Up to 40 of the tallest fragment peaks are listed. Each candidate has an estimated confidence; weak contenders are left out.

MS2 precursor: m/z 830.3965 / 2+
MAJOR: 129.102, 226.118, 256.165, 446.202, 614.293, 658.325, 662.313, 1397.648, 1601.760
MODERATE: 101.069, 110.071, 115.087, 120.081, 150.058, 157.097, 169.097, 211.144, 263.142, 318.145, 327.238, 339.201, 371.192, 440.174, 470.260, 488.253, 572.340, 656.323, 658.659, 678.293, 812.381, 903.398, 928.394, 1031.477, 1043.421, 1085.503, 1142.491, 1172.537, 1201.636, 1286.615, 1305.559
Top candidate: VGVVDGEKEGDSPQLM
Confidence: very strong, 99%
Mods: none
Formula: C69H114N18O27S
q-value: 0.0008
Neutral mass: 1658.778 Da
Explained peaks:
129.102,a2
256.165,b3
1397.648,b14
1172.537,b12
488.253,y4
1305.559,y12
263.142,y2
470.260,b5
157.097,b2
1085.503,b11
371.192,internal-GVVD
656.323,b7
101.069,imm. Q
150.058,y1
339.201,internal-PQL

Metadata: Sample: Mus musculus. No protease was used to prepare these peptides. The instrument in this experiment was Q Exactive.